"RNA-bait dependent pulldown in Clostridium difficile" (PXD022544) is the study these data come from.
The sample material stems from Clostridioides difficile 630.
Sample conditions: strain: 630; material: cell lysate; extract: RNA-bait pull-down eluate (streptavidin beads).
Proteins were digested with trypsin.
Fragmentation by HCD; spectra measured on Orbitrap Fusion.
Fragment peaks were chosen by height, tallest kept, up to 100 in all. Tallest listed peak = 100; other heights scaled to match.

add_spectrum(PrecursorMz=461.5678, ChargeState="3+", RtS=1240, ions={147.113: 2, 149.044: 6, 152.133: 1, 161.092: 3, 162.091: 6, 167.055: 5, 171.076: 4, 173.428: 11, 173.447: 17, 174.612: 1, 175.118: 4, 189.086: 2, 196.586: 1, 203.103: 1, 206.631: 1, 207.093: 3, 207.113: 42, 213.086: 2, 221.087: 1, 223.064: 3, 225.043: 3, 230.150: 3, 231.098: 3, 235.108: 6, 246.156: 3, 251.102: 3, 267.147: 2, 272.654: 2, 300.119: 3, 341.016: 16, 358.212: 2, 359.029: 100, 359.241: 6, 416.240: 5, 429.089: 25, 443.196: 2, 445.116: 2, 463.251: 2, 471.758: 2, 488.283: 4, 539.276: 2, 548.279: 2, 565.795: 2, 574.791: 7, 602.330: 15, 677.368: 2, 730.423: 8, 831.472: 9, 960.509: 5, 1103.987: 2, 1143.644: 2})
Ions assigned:
175.118 y1 +R
246.156 y2 +A
359.241 y3 +L
488.283 y4 +E
602.330 y5 +N
730.423 y6 +K
831.472 y7 +T
416.240 y7²⁺
960.509 y8 +E
574.791 y10²⁺ +ST
235.108 b2 +SF
471.758 y8-H2O²⁺
565.795 y10-H2O²⁺
207.113 a2
Matches:
#1 SFSTETKNELAR (prob. 0.99)
Modifications: none
Formula: C58H95N17O22
Calculated monoisotopic mass: 1381.6838 Da
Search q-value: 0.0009
Organism: Clostridioides difficile
Observed mass: 1381.682 Da